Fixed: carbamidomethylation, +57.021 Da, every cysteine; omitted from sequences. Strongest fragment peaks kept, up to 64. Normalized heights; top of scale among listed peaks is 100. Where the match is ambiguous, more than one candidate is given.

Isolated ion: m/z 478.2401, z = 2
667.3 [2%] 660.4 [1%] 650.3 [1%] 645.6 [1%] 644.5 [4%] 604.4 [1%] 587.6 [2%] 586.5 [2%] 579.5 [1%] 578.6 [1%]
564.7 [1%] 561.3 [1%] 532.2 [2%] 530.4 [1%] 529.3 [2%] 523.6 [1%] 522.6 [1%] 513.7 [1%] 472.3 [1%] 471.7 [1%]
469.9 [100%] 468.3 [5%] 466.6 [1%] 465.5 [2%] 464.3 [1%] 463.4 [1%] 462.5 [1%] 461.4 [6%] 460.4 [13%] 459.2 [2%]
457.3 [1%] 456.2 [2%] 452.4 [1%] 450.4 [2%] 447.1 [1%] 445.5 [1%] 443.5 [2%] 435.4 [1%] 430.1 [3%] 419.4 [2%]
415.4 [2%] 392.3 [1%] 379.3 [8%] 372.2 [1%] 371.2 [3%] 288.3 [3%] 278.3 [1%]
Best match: unassigned
Neutral mass: 954.466 Da

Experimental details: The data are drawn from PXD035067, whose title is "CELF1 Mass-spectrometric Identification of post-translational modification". The material is from Homo sapiens. Conditions of this sample: strain: MCF-10A; material: cells, GFP-CELF1 immunoprecipitate gel band; genotype: overexpression of GFP-tagged wild-type CELF1; extract: trypsin digest. Digestion enzyme: trypsin. The measurements used Orbitrap Fusion Lumos as the mass spectrometer and CID for fragmentation. The fragment scans are low resolution (about ±0.5 m/z).